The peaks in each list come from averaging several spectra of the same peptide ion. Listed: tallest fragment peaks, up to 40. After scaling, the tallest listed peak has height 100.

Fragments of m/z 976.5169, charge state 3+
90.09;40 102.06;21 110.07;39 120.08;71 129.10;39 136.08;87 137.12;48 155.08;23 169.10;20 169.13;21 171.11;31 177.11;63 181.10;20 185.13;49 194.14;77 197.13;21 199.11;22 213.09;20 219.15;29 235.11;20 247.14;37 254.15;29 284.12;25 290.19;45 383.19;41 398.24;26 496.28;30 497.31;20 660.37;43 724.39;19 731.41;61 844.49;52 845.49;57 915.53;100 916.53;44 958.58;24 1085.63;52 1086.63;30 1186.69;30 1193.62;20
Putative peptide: (+58.01)-GVLK(+58.01)PGVELVEPTSGNTGIALAYVAAAR(+58.01) (prob. 60%)
Explained peaks:
90.09;40(?) 102.06;21(?) 110.07;39(?) 120.08;71(?) 129.10;39(?) 136.08;87(imm(Y)) 137.12;48(?) 155.08;23(?) 169.10;20(?) 169.13;21(?) 171.11;31(?) 177.11;63(?) 181.10;20(?) 185.13;49(?) 194.14;77(?) 197.13;21(b(2)-H2O+) 199.11;22(?) 213.09;20(?) 219.15;29(?) 235.11;20(?) 247.14;37(?) 254.15;29(?) 284.12;25(?) 290.19;45(?) 383.19;41(?) 398.24;26(?) 496.28;30(b(4)-H2O+) 497.31;20(?) 660.37;43(?) 724.39;19(?) 731.41;61(?) 844.49;52(?) 845.49;57(?) 915.53;100(?) 916.53;44(?) 958.58;24(?) 1085.63;52(?) 1086.63;30(?) 1186.69;30(?) 1193.62;20(?)

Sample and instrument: Sample source (organism): Escherichia coli. How were the ions fragmented? By HCD. MS2 resolution: low (0.5 m/z tolerance).